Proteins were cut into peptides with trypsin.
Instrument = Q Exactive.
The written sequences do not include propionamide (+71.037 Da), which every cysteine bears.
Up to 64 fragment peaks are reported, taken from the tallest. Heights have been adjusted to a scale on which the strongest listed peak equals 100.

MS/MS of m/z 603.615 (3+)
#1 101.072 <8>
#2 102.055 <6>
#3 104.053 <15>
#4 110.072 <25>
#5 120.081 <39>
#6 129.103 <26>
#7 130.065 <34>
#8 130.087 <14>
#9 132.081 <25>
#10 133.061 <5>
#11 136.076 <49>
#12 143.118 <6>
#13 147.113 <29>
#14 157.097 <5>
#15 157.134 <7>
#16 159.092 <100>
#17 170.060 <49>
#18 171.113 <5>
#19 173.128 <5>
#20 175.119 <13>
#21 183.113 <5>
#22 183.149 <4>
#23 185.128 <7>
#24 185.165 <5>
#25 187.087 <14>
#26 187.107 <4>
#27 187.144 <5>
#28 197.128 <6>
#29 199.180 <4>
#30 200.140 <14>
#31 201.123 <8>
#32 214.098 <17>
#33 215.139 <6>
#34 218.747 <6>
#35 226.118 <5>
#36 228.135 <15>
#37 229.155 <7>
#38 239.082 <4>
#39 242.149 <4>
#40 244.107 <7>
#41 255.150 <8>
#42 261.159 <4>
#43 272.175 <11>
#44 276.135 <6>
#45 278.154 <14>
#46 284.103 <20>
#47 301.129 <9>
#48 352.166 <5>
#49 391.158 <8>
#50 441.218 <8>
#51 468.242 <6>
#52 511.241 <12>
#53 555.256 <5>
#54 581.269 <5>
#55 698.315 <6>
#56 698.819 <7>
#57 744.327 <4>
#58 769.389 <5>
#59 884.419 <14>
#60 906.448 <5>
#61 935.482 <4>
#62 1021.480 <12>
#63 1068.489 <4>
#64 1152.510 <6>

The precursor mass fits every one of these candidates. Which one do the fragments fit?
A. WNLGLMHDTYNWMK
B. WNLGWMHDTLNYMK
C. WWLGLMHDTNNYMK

It's B: WNLGWMHDTLNYMK. b and y ions with a match: 5 for A, 11 for B and 4 for C.

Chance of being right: 99%
Ion assignments:
104.053	M immonium
110.072	H immonium
129.103	y1-H2O+
130.087	y1-NH3+
136.076	Y immonium
143.118	int LG-CO
147.113	y1+
159.092	W immonium
171.113	int LG
187.144	int TL-CO
197.128	int TL-H2O
200.140	int NL-CO
215.139	int TL
228.135	int NL
244.107	int GW
278.154	y2+
284.103	b2-NH3+
301.129	b2+
441.218	y3+
511.241	y8++
555.256	y4+
698.315	y11++
698.819	y11++ M+1
769.389	y6+
884.419	y7+
1021.480	y8+
1152.510	y9+